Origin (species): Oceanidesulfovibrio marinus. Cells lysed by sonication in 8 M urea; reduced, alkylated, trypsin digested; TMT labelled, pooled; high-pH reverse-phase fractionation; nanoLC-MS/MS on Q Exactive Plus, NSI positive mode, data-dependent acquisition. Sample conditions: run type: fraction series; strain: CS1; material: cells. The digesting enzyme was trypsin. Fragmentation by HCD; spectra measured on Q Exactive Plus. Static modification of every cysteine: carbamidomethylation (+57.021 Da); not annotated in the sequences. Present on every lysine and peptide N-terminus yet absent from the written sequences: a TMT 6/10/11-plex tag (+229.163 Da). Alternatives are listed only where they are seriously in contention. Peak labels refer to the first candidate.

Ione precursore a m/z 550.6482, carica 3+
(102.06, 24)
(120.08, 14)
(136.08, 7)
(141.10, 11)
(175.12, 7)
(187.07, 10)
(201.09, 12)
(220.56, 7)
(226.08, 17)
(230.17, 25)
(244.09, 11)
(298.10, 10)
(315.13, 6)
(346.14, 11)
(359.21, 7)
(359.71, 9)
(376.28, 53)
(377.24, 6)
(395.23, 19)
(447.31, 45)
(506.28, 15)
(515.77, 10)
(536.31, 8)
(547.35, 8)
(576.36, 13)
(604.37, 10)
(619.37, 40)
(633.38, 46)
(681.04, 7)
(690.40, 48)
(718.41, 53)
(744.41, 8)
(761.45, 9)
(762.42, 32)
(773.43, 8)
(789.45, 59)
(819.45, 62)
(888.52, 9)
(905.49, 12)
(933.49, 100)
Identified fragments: {"y1 +K": 376.28, "y2 +A": 447.31, "y3 +E": 576.36, "y4 +G": 633.38, "y5 +E": 762.42, "b1 +F": 377.24, "b3 +LG": 547.35, "b4 +G": 604.37, "b5 +N": 718.41, "b6 +A": 789.45, "b7 +V": 888.52, "y5-H2O": 744.41, "a6": 761.45, "internal EG": 187.07, "internal EA": 201.09, "immonium E": 102.06, "immonium F": 120.08, "cleaved tag": 230.17}
Peptide matches:
1) FLGGNAVEGEAK - almost certain, 99%
Modifications: only the fixed ones
Elemental formula: C68[13C]8H122N16[15N]2O22
Precursor mass error: +2.3 ppm
Backbone bonds with an ion: 10 of 11
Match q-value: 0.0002
Species: Oceanidesulfovibrio marinus
Observed mass: 1648.923 Da